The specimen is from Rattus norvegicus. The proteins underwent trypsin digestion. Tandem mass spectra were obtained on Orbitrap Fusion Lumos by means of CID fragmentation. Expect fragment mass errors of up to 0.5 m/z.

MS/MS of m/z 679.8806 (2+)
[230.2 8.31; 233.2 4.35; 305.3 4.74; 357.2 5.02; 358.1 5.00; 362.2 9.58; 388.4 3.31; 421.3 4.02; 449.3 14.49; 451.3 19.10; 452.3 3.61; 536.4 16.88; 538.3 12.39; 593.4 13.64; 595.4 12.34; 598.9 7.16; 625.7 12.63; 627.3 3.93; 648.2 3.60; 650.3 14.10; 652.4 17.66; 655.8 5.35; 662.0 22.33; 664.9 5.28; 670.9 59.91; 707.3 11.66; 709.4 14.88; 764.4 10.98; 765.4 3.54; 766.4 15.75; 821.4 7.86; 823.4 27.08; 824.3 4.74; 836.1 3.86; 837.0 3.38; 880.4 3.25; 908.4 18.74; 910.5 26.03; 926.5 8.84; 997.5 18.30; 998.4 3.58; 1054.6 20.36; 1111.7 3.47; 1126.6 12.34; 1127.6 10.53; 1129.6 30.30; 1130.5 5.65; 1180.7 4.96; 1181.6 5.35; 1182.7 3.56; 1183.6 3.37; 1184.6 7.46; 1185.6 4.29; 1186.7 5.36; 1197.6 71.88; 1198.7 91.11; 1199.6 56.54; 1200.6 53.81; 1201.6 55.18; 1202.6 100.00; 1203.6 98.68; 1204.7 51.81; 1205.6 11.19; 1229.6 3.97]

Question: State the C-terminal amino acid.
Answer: Residue: lysine (K).

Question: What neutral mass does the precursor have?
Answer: (m/z − 1.00728) × 2 = 1357.747 Da.

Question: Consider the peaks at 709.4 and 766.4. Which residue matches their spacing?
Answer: With a residue mass of 57.0, glycine (G) matches the gap of 57.0.

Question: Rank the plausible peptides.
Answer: [+304.2071]-GSSGGGGGSK[+304.2071] [confident, 99%]

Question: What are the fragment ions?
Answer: b1 362.2, a2 421.3, b2 449.3, y1 451.3, y1 isotope 452.3, b3 536.4, y2 538.3, b4 593.4, y3 595.4, b5 650.3, y4 652.4, p-H2O++ 670.9, b6 707.3, y5 709.4, b7 764.4, b7 isotope 765.4, y6 766.4, b8 821.4, y7 823.4, y7 isotope 824.3, a9 880.4, b9 908.4, y8 910.5, y9 997.5, y9 isotope 998.4

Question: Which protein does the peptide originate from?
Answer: Protein canopy homolog 3 (Cnpy3, B2RYF8), residues 234 to 243.

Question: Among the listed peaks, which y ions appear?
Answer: y1, y2, y3, y4, y5, y6, y7, y8 and y9.

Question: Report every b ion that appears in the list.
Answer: b1, b2, b3, b4, b5, b6, b7, b8 and b9.